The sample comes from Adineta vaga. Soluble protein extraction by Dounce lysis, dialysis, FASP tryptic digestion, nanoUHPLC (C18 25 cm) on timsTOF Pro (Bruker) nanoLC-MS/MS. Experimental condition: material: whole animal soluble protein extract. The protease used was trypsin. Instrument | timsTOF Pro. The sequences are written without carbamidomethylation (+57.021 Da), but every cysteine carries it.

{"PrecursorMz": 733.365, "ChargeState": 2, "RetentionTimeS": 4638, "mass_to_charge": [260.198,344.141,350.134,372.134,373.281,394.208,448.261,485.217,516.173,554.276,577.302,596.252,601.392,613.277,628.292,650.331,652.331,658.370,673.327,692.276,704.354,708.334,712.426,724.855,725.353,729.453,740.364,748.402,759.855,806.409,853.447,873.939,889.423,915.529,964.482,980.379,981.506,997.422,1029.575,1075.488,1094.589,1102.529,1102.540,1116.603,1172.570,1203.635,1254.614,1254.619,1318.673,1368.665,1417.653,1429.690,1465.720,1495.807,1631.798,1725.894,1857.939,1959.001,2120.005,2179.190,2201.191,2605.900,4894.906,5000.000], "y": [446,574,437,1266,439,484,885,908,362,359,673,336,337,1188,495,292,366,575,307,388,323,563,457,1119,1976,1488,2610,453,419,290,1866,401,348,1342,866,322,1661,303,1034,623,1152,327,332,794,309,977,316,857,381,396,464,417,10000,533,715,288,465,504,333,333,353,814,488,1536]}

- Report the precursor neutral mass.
  Result 1464.715 Da; calc: (m/z − 1.00728) × 2.

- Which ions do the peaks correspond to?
  260.20 [y2] | 350.13 [b3] | 373.28 [y3] | 601.39 [y5] | 712.43 [y6-NH3] | 724.86 [p-NH3++] | 729.45 [y6] | 915.53 [y7] | 980.38 [b8] | 1029.58 [y8] | 1116.60 [y9] | 1203.64 [y10] | 1318.67 [y11]

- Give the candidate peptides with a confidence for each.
  FDSSNWQDLILK
Conf.: probable

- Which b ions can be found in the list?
  b3 and b8.

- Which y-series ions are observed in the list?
  y2, y3, y5, y6, y7, y8, y9, y10 and y11.

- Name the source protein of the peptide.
  G-patch domain-containing protein (XAT740_LOCUS6503, A0A813XPT9, Adineta ricciae), residues 619 to 630; number of other genes with the same peptide: 7.

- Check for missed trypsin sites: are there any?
  It has none.